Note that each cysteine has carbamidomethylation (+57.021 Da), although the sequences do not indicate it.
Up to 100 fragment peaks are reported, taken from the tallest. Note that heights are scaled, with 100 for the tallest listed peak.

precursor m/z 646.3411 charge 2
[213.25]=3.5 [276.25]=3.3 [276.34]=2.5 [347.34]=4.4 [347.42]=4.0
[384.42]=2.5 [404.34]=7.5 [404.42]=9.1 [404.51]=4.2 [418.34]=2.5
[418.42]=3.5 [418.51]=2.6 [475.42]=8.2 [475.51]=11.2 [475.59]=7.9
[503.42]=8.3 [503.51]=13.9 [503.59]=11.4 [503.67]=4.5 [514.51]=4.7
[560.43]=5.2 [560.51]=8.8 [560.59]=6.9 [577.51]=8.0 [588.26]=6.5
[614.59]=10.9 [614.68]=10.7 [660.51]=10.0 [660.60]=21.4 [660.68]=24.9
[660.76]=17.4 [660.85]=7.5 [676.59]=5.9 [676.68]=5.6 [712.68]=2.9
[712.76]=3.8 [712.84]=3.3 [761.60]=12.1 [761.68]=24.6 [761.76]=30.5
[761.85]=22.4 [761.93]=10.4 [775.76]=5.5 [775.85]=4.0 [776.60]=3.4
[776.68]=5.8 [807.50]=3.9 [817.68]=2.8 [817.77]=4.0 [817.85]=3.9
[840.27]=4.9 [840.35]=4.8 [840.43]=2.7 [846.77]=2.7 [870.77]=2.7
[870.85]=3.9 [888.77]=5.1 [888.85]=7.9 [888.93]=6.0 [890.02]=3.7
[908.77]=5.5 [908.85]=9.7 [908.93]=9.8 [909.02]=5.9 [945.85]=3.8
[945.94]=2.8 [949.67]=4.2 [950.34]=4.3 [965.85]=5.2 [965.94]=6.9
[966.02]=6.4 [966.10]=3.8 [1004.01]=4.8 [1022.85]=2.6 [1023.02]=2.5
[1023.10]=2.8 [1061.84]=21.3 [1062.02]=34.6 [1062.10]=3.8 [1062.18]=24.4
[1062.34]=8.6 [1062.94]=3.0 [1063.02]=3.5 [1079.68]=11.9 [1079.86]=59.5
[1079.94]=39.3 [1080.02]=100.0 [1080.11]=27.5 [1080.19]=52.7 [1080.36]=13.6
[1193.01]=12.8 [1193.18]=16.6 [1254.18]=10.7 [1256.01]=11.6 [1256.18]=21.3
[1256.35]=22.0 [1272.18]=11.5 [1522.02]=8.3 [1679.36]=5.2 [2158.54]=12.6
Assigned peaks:
m/z 276.34: y2 +TR
m/z 347.34: y3 +A
m/z 404.42: y4 +G
m/z 475.51: y5 +A
m/z 660.68: y7 +GQ
m/z 761.76: y8 +T
m/z 908.93: y9 +F
m/z 965.94: y10 +G
m/z 1022.85: y11 +G
m/z 1080.02: y12 +G
m/z 1193.01: y13 +I
m/z 384.42: b5
m/z 817.77: b9
m/z 888.85: b10 +A
m/z 945.85: b11 +G
m/z 1061.84: y12-H2O
m/z 614.59: b7-H2O
m/z 870.85: b10-H2O
m/z 503.59: a6
Top candidate: VIGGGFTGQAGATR
Probability: 0.90
Chemical formula: C55H90N18O18
Precursor error: -0.3 ppm
Matched intensity: 26%
Source protein: Small ribosomal subunit protein uS9 (rpsI, A0AAE2EIW0)
Residues: 69-82
Precursor neutral mass: 1290.668 Da
Residues whose order the peaks leave open: G8-Q9, T13-R14

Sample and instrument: Species listed for the study: Mycoplasmoides genitalium G37 and Mycoplasma mycoides subsp. capri str. GM12. Sample conditions: strain: JCVI-Syn3A; material: membrane-enriched cell fraction; genotype: synthetic minimal genome; medium: SP4 medium with 3 mg/mL maltose; time: stationary phase; extract: trypsin/Lys-C digest, C18 cleanup. For digestion, trypsin was used. Acquisition instrument: LTQ Orbitrap Velos Pro. Fragment tolerance: 0.5 m/z.